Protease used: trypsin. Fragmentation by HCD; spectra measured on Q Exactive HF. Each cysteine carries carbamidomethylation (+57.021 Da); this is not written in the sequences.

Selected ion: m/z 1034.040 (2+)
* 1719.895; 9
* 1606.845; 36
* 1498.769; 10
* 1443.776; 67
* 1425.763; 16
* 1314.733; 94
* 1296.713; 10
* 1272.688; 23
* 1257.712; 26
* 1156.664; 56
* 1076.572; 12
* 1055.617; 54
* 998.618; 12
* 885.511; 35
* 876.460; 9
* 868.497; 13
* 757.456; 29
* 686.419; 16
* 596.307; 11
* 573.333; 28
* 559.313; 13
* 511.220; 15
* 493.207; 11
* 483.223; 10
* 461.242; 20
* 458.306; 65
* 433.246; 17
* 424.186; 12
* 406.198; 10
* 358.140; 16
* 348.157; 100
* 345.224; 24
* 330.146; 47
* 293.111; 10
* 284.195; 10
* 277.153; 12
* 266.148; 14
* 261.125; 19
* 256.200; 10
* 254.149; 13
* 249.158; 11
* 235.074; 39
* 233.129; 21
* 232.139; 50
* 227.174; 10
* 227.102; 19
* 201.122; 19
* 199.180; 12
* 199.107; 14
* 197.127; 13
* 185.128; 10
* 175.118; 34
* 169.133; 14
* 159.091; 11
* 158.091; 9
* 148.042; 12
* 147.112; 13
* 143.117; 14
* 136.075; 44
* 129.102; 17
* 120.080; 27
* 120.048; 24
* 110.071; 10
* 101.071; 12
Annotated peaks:
* 101.071 = Imm-Q
* 136.075 = Imm-Y
* 158.091 = y1-NH3
* 175.118 = y1
* 185.128 = internal AL
* 199.180 = internal LL-CO
* 201.122 = b2
* 227.174 = internal LL
* 232.139 = y2
* 233.129 = internal M(ox)L-CO
* 235.074 = internal SM(ox)
* 249.158 = internal LY-CO
* 261.125 = internal M(ox)L
* 277.153 = internal LY
* 284.195 = internal LLG
* 293.111 = internal YE
* 330.146 = b3-H2O
* 345.224 = y3
* 348.157 = b3
* 406.198 = internal LYE
* 424.186 = internal M(ox)LY
* 433.246 = a4
* 458.306 = y4
* 461.242 = b4
* 511.220 = internal SM(ox)LY
* 573.333 = y5
* 686.419 = y6
* 757.456 = y7
* 885.511 = y8
* 1055.617 = y10
* 1156.664 = y11
* 1257.712 = y12
* 1296.713 = y13-H2O
* 1314.733 = y13
* 1425.763 = y14-H2O
* 1443.776 = y14
* 1606.845 = y15
Best hit: ISM(ox)LYEGTTGIQALDLLGR, probability 0.99
Calculated mass: 2066.0718 Da
Explained intensity: 75%
Bond coverage: 16 of 18
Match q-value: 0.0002
Neutral mass: 2066.065 Da